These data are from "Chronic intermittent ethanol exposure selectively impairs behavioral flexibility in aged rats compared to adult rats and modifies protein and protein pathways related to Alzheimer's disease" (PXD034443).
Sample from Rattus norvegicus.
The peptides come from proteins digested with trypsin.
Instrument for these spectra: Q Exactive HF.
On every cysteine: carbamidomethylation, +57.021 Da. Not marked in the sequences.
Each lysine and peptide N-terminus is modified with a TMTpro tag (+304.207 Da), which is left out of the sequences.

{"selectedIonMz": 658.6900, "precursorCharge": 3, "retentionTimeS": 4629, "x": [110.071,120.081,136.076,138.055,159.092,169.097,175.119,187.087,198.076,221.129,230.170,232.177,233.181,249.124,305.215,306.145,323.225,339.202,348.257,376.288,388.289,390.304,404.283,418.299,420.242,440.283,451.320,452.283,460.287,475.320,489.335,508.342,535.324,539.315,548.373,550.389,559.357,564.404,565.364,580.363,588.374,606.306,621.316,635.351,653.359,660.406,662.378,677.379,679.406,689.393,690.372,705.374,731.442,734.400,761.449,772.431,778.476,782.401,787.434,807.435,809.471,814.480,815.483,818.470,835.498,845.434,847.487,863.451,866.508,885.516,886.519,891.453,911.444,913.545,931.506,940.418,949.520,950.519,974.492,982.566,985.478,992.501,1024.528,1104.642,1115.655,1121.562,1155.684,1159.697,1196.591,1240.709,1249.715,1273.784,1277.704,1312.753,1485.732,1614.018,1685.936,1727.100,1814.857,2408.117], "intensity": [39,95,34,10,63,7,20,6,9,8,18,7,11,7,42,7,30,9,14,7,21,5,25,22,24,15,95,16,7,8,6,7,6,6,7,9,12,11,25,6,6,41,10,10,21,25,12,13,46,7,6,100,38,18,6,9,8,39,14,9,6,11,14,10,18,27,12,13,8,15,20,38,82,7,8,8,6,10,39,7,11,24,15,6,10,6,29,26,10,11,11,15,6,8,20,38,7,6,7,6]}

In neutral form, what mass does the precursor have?
Neutral mass: 1973.048 Da; formula: (m/z − 1.00728) × 3.

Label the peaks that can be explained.
120.081 imm(F), 159.092 imm(W), 305.215 cleaved tag, 306.145 internal TFG, 420.242 b1, 451.320 y1, 565.364 y2, 606.306 b3, 635.351 y8²⁺, 662.378 y3-NH3, 677.379 a4, 679.406 y3, 705.374 b4, 761.449 y4-NH3, 778.476 y4, 818.470 y5-NH3, 835.498 y5, 891.453 b5, 974.492 b6-H2O, 982.566 y6, 992.501 b6, 1121.562 b7-H2O, 1196.591 b8

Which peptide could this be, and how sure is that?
{"N(+0.98)GEVWTFGVNNK": 0.99}